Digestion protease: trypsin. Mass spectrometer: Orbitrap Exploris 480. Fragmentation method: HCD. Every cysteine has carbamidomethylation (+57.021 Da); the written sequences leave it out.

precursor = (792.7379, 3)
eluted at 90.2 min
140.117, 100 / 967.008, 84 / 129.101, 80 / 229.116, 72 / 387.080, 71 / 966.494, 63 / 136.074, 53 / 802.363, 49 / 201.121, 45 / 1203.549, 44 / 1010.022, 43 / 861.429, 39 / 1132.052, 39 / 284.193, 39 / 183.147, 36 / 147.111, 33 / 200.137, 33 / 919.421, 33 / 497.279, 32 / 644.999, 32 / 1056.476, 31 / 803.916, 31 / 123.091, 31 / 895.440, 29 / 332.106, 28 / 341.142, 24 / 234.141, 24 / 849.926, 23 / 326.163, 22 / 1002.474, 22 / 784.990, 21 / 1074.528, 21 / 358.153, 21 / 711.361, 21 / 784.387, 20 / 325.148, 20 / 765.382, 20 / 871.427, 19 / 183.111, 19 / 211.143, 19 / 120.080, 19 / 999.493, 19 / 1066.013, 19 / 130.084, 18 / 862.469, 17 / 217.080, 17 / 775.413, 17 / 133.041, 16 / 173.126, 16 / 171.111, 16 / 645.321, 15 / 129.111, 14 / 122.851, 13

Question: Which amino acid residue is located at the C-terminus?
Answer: Lysine (K).

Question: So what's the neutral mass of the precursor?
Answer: Applying (m/z − 1.00728) × 3 yields 2375.192 Da.

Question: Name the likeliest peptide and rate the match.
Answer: IDESPLDGKVFDREGLEELSK
Est. probability: 99%

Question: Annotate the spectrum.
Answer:
ion	m/z
imm. F	120.080
y1-H2O+	129.101
imm. R	129.111
y1-NH3+	130.084
y1+	147.111
a2+	201.121
b2+	229.116
y2+	234.141
internal DES	332.106
b3+	358.153
y12++	711.361
y7+	775.413
y14++	803.916
y15++	861.429
y17++	966.494
y18++	1010.022
y19-NH3++	1066.013
y19++	1074.528
y20++	1132.052

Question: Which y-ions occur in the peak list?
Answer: y1, y2, y7, y12, y14, y15, y17, y18, y19 and y20.

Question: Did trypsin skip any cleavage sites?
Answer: 2; cleavage was missed after K9 and R13.

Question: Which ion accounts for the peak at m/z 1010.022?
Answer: At m/z 1010.022 the ion is y18++, which denotes the last 18 residues (SPLDGKVFDREGLEELSK), charge 2+.

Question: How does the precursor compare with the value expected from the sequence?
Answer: The calculated m/z equals 792.7358; accordingly, the error equals +2.6 ppm.